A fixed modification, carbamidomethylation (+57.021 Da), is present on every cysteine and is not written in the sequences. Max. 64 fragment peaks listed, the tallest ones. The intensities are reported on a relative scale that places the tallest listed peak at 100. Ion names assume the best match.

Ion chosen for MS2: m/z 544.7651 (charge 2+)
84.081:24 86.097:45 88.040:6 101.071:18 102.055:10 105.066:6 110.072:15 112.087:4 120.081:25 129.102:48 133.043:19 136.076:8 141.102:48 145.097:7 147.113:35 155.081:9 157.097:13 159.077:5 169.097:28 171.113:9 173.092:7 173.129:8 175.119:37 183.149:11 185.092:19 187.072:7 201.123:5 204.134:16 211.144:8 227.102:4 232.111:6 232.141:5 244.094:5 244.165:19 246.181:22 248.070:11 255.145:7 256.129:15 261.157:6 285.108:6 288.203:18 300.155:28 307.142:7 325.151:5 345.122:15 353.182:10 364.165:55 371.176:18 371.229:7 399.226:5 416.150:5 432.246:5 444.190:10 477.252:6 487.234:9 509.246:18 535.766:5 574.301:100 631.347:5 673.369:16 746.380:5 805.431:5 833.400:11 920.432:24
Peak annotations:
- 147.113: y1 +K
- 204.134: y2 +G
- 364.165: y3 +C
- 477.252: y4 +I
- 574.301: y5 +P
- 673.369: y6 +V
- 833.400: y7 +C
- 920.432: y8 +S
- 509.246: y9²⁺ +P
- 169.097: b2 +AP
- 256.129: b3 +S
- 129.102: y1-H2O
- 141.102: a2
- 157.097: internal-PS-CO
- 183.149: internal-PI-CO
- 185.092: internal-PS
- 211.144: internal-PI
- 248.070: internal-SC
- 345.122: internal-PSC
- 371.176: internal-PIC
- 444.190: internal-PSCV
- 84.081: K-NH3 immonium
- 86.097: L/I immonium
- 133.043: C(cam) immonium
Best match: APSCVPICGK (prob. 0.99)
Molecular formula: C45H77N13O14S2 | Error: +0.2 ppm | Explained intensity: 61% | Cleavages seen: 9 of 9 | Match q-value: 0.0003

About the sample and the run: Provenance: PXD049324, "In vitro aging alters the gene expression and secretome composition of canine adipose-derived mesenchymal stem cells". Origin (species): Canis lupus familiaris. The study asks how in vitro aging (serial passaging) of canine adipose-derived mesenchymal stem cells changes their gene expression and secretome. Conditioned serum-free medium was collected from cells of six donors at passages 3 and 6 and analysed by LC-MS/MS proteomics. Proteins were digested with trypsin. The mass spectrometer used for acquisition was Q Exactive Plus.